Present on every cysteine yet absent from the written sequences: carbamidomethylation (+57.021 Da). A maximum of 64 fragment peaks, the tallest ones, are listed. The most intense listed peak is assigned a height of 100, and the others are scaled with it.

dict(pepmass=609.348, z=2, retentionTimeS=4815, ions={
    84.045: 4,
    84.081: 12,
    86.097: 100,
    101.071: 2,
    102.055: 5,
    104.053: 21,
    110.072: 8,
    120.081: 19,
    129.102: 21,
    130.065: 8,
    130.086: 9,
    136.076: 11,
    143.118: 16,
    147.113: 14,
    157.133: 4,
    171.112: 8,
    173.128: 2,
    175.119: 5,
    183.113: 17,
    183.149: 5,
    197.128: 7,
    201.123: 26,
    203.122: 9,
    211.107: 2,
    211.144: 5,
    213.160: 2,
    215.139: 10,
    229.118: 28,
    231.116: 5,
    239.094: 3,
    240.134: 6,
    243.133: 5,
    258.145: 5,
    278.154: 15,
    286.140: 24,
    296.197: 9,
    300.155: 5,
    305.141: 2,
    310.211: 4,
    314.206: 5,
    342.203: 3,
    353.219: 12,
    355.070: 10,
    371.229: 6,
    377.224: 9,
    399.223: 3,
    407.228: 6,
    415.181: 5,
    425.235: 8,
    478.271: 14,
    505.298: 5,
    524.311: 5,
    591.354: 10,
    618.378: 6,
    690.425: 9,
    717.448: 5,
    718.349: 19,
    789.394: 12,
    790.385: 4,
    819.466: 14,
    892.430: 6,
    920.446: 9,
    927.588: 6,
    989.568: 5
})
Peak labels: 147.113 is y1 +K | 278.154 is y2 +M | 377.224 is y3 +V | 478.271 is y4 +T | 591.354 is y5 +L | 690.425 is y6 +V | 819.466 is y7 +E | 989.568 is y9 +GL | 229.118 is b2 +LD | 286.140 is b3 +G | 399.223 is b4 +L | 129.102 is y1-H2O | 130.086 is y1-NH3 | 211.107 is b2-H2O | 201.123 is a2 | 258.145 is a3 | 371.229 is a4 | 143.118 is int GL-CO | 171.112 is int GL | 197.128 is int LT-H2O | 203.122 is int VM-CO | 213.160 is int VL | 215.139 is int LT | 231.116 is int VM | 243.133 is int LE | 296.197 is int VLT-H2O | 300.155 is int GLE | 314.206 is int VLT | 342.203 is int LEV | 415.181 is int DGLE | 84.045 is Imm-E-H2O | 84.081 is Imm-K-NH3 | 86.097 is Imm-L/I | 102.055 is Imm-E | 104.053 is Imm-M
Assignment: LDGLEVLTVMK
Confidence: 0.90
Modifications: none; Formula: C54H96N12O17S; Intensity explained: 67%; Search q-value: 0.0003; Order not fixed by the main ion series: L1-D2

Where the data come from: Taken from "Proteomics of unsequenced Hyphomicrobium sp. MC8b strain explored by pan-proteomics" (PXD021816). Source species: Hyphomicrobium sp. MC8b. Recorded for this sample: strain: MC8b; material: cells; medium: mineral minimal medium; time: exponential phase; genome: PRJEB40967. Proteolysis: trypsin. The experiment used Q Exactive HF as its mass spectrometer.